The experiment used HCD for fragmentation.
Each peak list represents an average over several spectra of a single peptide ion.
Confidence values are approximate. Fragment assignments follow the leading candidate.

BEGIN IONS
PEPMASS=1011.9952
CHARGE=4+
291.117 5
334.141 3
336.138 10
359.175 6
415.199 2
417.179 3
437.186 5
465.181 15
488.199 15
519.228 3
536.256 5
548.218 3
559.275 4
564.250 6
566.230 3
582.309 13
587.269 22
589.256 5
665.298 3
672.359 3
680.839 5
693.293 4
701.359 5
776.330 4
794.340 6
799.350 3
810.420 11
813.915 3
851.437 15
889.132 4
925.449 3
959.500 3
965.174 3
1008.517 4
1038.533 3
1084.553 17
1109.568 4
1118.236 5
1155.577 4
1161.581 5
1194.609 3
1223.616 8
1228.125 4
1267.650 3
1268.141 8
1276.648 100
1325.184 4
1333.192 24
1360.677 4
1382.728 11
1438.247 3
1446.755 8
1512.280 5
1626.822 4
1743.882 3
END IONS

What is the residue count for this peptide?
Number of residues: 36.

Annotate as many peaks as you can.
582.309: y4 | 810.420: y6 +LD | 925.449: y7 +D | 1038.533: y8 +L | 1109.568: y9 +A | 1223.616: y10 +N | 1360.677: y11 +H | 680.839: y11²⁺ | 1228.125: y22²⁺ | 1276.648: y23²⁺ +P | 851.437: y23³⁺ | 1333.192: y24²⁺ +I | 889.132: y24³⁺ | 1382.728: y25²⁺ +V | 1446.755: y26²⁺ +Q | 1512.280: y27²⁺ +M | 1008.517: y27³⁺ | 1084.553: y29³⁺ +PM | 1118.236: y30³⁺ +T | 336.138: b3 +GFM | 465.181: b4 +E | 564.250: b5 +V | 693.293: b6 +E | 794.340: b7 +T | 1267.650: y23-H2O²⁺ | 1268.141: y23-NH3²⁺ | 1438.247: y26-NH3²⁺ | 776.330: b7-H2O | 437.186: a4 | 536.256: a5 | 665.298: a6 | 359.175: int(MQV) | 488.199: int(PMMQ) | 587.269: int(PMMQV)

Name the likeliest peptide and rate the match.
- GFMEVETPMMQVIPGGASARPFITHHNALDLDMYLR [firm, 99%]

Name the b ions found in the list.
b3, b4, b5, b6 and b7.

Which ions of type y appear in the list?
y4, y6, y7, y8, y9, y10, y11, y22, y23, y24, y25, y26, y27, y29 and y30.